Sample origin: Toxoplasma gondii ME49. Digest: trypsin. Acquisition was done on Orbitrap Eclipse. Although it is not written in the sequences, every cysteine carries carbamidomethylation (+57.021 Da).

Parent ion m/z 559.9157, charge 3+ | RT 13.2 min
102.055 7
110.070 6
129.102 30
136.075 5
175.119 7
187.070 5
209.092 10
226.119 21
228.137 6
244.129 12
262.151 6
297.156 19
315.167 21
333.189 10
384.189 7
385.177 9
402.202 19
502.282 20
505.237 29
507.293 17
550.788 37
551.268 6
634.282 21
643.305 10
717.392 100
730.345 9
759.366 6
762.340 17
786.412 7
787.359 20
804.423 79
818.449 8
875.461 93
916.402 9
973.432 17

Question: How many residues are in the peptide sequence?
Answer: Peptide length = 16 residues.

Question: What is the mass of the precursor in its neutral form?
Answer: Neutral mass = 3 × (m/z − 1.00728) = 1676.725 Da.

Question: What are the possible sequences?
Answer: RLEEDSGEGAEGDASR
ID confidence: 99%

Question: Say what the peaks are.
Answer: 102.06: E immonium, 175.12: y1, 262.15: y2, 333.19: y3, 385.18: b7-H2O(2+), 505.24: y5, 634.28: y6, 643.31: b5, 730.35: b6, 759.37: a7, 762.34: y8, 787.36: b7, 916.40: b8, 973.43: b9

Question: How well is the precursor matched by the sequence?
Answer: Compared with the calculated m/z (559.9152), the error amounts to +0.9 ppm.

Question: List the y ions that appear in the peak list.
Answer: y1, y2, y3, y5, y6 and y8.